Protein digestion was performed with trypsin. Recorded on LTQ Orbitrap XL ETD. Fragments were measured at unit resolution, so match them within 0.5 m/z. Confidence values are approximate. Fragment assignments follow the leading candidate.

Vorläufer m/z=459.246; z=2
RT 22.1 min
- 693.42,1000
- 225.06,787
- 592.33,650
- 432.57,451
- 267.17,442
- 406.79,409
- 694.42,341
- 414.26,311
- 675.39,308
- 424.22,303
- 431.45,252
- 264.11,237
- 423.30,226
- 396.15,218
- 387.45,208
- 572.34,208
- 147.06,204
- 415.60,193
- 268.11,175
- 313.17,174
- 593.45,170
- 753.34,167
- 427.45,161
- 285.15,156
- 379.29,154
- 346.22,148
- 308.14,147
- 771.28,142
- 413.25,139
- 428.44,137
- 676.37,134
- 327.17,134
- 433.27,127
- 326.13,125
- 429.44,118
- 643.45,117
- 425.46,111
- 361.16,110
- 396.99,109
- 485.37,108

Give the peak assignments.
147.06: y1 +K, 346.22: y3 +AQ, 592.33: y5 +FV, 693.42: y6 +T, 225.06: b2 +SH, 326.13: b3 +T, 572.34: b5 +FV, 643.45: b6 +A, 771.28: b7 +Q, 308.14: b3-H2O, 753.34: b7-H2O, 593.45: y5+i, 694.42: y6+i

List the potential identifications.
SHTFVAQK (confidence 99%)

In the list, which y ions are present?
y1, y3, y5 and y6.

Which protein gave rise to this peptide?
Putative 40S ribosomal protein S23 (C3747_7g2031c, A0A2V2WM88), residues 30 to 37; the same sequence is also encoded elsewhere (other genes: 1).

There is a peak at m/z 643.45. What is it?
m/z 643.45: b6, the first 6 residues (SHTFVA), charge 1+.